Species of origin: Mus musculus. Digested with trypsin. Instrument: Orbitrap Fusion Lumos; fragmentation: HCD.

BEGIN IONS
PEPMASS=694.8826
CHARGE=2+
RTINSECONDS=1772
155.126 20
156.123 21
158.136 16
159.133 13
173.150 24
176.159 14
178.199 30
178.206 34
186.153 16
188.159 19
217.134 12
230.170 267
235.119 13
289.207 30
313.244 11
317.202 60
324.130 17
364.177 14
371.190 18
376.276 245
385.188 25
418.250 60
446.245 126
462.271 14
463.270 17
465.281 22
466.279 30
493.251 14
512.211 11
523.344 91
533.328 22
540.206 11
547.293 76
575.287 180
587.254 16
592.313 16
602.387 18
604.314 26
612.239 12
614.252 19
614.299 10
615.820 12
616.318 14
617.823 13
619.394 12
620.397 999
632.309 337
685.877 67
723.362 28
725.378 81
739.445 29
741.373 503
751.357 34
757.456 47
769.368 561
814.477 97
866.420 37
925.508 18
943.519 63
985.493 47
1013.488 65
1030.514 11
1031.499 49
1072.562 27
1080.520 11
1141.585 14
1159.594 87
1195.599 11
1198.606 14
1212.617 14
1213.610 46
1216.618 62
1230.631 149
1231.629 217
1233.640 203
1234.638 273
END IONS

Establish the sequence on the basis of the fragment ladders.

For the precursor at m/z 694.8826 in charge state 2+, the neutral mass is 1387.751 Da.

y series (read from the C-terminus; start 19.018, water plus a proton):
y1 376.276: +357.258 = K(+229.16)
y2 523.344: +147.068 = F
y3 620.397: +97.053 = P
y4 757.456: +137.059 = H
y5 814.477: +57.021 = G
y6 943.519: +129.042 = E
y7 1072.562: +129.043 = E
What remains between the final y ion and the whole peptide (MH+)? 316.20 = S with the terminal +229.16

Here is the b series, read from the N-terminus and starting from a proton (1.007):
b1 317.202: +316.195 = S with the terminal +229.16
b2 446.245: +129.043 = E
b3 575.287: +129.042 = E
b4 632.309: +57.022 = G
b5 769.368: +137.059 = H
b6 866.420: +97.052 = P
b7 1013.488: +147.068 = F
From the end of the b ladder to the whole peptide (MH+, less water): 357.26 = K(+229.16)

The matched peptide is (+229.16)-SEEGHPFK(+229.16), calculated mass 1387.750 Da.

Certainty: 99%
Fragment assignments: y1 = 376.276, y2 = 523.344, y3 = 620.397, y4 = 757.456, y5 = 814.477, y6 = 943.519, y7 = 1072.562, b1 = 317.202, b2 = 446.245, b3 = 575.287, b4 = 632.309, b5 = 769.368, b5^2 = 385.188, b6 = 866.420, b7 = 1013.488, y3-H2O = 602.387, y4-H2O = 739.445, y6-H2O = 925.508, b4-H2O = 614.299, b5-H2O = 751.357, a1 = 289.207, a2 = 418.250, a3 = 547.293, a4 = 604.314, a5 = 741.373, a7 = 985.493, precursor-H2O^2 = 685.877, int HP = 235.119, int EGH = 324.130, intact tag = 230.170